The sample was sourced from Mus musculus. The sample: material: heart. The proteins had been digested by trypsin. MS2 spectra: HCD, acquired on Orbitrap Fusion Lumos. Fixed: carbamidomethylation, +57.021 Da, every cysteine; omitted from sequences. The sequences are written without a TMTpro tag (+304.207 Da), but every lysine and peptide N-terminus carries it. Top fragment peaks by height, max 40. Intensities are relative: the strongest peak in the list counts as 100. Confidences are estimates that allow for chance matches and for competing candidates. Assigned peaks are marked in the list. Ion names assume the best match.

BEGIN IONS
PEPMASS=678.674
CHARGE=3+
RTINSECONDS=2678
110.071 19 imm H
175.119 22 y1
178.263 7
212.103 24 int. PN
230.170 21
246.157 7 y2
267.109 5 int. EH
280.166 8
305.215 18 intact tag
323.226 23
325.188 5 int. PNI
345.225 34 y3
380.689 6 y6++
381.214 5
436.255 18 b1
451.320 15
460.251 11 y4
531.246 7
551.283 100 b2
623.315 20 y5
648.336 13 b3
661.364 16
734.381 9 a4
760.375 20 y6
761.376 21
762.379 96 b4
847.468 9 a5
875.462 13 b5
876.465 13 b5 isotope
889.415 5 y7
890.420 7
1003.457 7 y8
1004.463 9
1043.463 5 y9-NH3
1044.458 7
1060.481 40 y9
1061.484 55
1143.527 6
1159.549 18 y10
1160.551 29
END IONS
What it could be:
* MDPNIVGNEHYDVAR | 99%
Modifications: only the fixed ones
Formula: C81[13C]7H137N23[15N]2O28S
Intensity explained: 70%
Bonds covered: 14 of 14
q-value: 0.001
From protein: ATP synthase F(1) complex catalytic subunit beta, mitochondrial (Atp5f1b, P56480)
Species: Mus musculus
Order not fixed by the main ion series: none